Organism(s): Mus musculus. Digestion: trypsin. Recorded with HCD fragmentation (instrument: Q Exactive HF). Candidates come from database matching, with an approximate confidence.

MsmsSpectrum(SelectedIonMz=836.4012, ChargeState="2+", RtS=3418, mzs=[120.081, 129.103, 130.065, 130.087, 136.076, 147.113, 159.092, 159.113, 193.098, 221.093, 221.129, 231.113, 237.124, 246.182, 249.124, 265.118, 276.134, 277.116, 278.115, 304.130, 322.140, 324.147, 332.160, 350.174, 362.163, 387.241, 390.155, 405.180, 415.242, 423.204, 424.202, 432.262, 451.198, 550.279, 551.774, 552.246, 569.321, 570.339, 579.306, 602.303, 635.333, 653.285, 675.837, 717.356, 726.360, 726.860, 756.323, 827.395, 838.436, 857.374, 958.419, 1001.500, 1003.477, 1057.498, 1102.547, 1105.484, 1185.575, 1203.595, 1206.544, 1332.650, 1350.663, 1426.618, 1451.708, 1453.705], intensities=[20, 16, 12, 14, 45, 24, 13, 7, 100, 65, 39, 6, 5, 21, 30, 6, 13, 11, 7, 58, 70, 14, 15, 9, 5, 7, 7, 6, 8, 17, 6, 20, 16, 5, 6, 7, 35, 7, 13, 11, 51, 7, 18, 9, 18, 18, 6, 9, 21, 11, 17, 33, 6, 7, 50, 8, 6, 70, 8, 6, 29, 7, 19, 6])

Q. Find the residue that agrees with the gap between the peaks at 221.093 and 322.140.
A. Between the peaks lies a gap of 101.047, matching threonine (T), for which the residue mass is 101.048.

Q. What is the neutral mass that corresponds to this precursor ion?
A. Evaluating 2 × (m/z − 1.00728) gives 1670.788 Da.

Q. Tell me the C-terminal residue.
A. It is lysine (K).

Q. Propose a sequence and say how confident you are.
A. GYTLTSYWMHWVK
Match probability: 99%

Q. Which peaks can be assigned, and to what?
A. 193.098 a2, 322.140 b3, 221.093 b2, 304.130 b3-H2O, 136.076 Imm-Y, 569.321 y4, 1350.663 y10, 147.113 y1, 246.182 y2, 432.262 y3, 1451.708 y11, 726.860 y11++ isotope, 726.360 y11++, 675.837 y10++, 129.103 y1-H2O, 130.087 y1-NH3, 324.147 int(HW), 159.092 Imm-W, 717.356 y11-H2O++, 827.395 precursor-H2O++, 1426.618 b11, 1332.650 y10-H2O, 265.118 int(YT), 237.124 int(YT-CO)

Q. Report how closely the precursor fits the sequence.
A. Referenced to the computed m/z of 836.4030, the error is -2.2 ppm.

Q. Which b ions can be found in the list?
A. b2, b3 and b11.

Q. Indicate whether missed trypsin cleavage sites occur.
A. None were missed.